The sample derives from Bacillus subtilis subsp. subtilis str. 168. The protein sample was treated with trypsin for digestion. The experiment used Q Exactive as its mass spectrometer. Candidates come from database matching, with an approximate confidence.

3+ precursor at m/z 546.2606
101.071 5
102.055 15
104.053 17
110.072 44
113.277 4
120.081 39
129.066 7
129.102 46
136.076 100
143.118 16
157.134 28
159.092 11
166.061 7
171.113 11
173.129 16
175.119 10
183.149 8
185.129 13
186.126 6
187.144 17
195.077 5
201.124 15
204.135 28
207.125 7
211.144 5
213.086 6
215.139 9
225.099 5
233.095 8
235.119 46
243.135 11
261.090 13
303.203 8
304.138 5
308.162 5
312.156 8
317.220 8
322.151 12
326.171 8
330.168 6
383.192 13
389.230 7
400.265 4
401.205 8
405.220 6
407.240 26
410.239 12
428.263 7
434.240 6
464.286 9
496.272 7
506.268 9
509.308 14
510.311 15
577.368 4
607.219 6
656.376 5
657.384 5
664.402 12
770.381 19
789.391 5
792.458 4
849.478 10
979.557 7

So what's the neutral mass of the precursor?
Neutral mass = 3 × (m/z − 1.00728) = 1635.760 Da.

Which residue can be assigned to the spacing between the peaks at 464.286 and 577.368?
The residue mass of leucine or isoleucine (L/I) is 113.084, which matches the gap of 113.082.

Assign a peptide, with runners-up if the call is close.
MEYSNYGGASLFGLK - secure

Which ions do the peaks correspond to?
imm E 102.055, imm M 104.053, imm F 120.081, y1-H2O 129.102, imm Y 136.076, a2 233.095, b2 261.090, y3 317.220, y4 464.286, y5 577.368, b5-H2O 607.219, y6 664.402, y8 792.458, y9 849.478